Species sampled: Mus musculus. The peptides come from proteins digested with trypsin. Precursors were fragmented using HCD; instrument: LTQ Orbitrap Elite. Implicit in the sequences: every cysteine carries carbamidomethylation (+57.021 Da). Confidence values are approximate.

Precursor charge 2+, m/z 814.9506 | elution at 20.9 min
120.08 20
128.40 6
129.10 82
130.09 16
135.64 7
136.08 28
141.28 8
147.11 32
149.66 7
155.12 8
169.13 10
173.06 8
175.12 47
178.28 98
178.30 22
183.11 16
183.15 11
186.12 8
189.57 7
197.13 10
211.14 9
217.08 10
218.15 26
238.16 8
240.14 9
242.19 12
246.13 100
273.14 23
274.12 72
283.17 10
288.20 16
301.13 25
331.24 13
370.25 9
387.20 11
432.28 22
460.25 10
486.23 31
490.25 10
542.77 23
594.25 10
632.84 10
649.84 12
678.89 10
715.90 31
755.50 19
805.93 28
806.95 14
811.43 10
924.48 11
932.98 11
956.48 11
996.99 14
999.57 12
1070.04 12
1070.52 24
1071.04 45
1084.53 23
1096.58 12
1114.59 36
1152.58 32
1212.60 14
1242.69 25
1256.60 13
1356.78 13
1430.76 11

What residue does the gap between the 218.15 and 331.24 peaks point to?
It works out to 113.09, which fits leucine or isoleucine (L/I) (residue mass 113.08).

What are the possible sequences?
CIIKDDEPLITLAK (confidence 99%)

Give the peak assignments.
y1 = 147.11 | y2 = 218.15 | y3 = 331.24 | y4 = 432.28 | y7 = 755.50 | y9 = 999.57 | y10 = 1114.59 | y11 = 1242.69 | b2 = 274.12 | b3 = 387.20 | b8(2+) = 486.23 | b9 = 1084.53 | b9(2+) = 542.77 | b11(2+) = 649.84 | y1-18 = 129.10 | y1-17 = 130.09 | y10-18 = 1096.58 | a2 = 246.13

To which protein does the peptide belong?
Putative ATP-dependent RNA helicase TDRD12 (Tdrd12, Q9CWU0), residues 1136 to 1149.

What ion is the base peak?
m/z 246.13, ion a2, the first 2 residues (CI), charge 1+, minus CO.

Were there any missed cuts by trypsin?
1, after K4.